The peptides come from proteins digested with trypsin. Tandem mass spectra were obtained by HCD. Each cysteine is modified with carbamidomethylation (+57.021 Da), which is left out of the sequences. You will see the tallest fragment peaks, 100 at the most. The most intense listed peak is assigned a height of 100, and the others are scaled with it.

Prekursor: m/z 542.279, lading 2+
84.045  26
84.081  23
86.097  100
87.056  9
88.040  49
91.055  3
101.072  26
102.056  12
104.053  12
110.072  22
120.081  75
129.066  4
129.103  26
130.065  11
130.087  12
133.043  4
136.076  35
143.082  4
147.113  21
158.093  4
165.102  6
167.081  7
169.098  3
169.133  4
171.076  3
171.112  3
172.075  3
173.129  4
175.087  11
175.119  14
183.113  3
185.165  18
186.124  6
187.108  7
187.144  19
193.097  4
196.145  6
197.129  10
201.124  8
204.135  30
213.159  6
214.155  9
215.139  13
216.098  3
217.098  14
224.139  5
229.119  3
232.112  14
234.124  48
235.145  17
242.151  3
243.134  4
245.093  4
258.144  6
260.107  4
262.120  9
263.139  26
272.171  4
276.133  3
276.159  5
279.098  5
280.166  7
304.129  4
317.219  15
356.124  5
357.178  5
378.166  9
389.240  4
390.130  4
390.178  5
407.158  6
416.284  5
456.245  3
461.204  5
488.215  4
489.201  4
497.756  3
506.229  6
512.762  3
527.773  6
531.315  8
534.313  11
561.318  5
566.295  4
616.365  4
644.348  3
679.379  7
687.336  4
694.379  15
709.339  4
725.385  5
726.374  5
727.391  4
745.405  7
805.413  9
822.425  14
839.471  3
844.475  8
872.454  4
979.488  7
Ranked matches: {"NFQYDVIGK": "99%"}
Matched intensity: 54%
Backbone bonds with an ion: 7 of 8
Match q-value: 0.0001
Order not fixed by the main ion series: N1-F2
Matched peaks: y1 at 147.113, y2 at 204.135, y3 at 317.219, y4 at 416.284, y5 at 531.315, y6 at 694.379, b2 at 262.120, b3 at 390.178, y1-H2O at 129.103, y1-NH3 at 130.087, y2-H2O at 186.124, y2-NH3 at 187.108, y7-NH3 at 805.413, b2-NH3 at 245.093, a1 at 87.056, a2 at 234.124, internal YDV at 378.166, internal QYD at 407.158, internal QYDV at 506.229, Q-NH3 immonium at 84.045, K-NH3 immonium at 84.081, L/I immonium at 86.097, D immonium at 88.040, Q immonium at 101.072, F immonium at 120.081, Y immonium at 136.076